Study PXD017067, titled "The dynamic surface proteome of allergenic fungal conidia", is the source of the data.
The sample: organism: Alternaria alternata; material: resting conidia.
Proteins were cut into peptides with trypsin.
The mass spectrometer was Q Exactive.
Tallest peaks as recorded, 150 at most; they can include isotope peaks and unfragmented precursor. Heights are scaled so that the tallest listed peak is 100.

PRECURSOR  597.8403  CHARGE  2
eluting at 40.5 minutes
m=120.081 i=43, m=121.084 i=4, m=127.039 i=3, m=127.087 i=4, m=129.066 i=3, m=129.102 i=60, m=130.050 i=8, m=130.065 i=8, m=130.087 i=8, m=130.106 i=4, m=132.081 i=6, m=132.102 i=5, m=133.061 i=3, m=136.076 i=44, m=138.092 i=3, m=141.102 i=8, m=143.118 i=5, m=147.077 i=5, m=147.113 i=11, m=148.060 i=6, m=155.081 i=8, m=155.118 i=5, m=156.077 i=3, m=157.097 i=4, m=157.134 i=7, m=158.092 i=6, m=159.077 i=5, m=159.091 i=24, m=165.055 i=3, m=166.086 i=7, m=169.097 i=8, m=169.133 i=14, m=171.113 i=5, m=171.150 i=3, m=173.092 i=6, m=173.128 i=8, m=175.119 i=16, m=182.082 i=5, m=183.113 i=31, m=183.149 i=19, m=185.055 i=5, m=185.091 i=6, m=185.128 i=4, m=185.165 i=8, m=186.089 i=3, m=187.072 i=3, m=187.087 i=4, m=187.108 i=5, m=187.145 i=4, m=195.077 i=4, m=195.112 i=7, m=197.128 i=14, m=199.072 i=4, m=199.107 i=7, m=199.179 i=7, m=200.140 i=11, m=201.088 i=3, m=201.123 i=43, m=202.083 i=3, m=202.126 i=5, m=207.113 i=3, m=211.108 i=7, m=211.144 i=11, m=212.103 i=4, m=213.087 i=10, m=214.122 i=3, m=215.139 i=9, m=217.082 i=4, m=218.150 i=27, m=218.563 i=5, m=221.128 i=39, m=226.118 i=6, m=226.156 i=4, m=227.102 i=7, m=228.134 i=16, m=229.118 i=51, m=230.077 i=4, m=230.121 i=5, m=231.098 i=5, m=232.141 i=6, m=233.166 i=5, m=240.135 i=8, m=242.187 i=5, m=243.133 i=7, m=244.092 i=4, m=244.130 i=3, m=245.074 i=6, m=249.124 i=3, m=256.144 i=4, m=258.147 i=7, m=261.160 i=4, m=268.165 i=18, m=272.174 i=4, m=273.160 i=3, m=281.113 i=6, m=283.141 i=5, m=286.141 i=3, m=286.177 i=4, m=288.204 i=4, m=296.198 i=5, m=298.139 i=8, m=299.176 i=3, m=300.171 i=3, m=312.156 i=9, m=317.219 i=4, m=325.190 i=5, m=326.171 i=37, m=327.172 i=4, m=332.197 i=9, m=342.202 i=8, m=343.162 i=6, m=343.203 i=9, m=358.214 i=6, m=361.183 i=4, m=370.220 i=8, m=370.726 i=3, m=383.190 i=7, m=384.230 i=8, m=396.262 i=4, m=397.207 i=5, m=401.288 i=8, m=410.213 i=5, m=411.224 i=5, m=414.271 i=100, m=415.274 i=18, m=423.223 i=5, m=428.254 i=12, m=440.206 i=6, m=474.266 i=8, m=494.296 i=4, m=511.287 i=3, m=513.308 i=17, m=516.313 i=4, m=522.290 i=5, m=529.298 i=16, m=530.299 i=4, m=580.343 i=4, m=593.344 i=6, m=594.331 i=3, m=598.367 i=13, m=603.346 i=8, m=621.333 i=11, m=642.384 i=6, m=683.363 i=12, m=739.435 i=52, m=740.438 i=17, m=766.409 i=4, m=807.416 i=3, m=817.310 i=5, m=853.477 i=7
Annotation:
147.113,y1 +K
218.150,y2 +A
317.219,y3 +V
414.271,y4 +P
529.298,y5 +D
642.384,y6 +L
739.435,y7 +P
370.220,y7++
853.477,y8 +N
229.118,b2 +ID
342.202,b3 +L
129.102,y1-H2O
130.087,y1-NH3
200.140,y2-H2O
396.262,y4-H2O
511.287,y5-H2O
256.144,y5-H2O++
211.108,b2-H2O
201.123,a2
268.165,int. PVA
312.156,int. DPV
326.171,int. PLD
343.162,int. DLN
383.190,int. DPVA
423.223,int. PLDP
522.290,int. PLDPV
202.126,a2 M+1
230.121,b2 M+1
327.172,int. PLD M+1
415.274,y4 M+1
530.299,y5 M+1
740.438,y7 M+1
Top candidate: IDLNPLDPVAK
Confidence: 99%
Chemical formula: C54H91N13O17
Calculated mass: 1193.6656 Da
Precursor mass error: +0.4 ppm
Share of listed intensity explained: 40%
Cleavages seen: 9 of 10
Precursor neutral mass: 1193.666 Da
Cleavage: one end was not made by the enzyme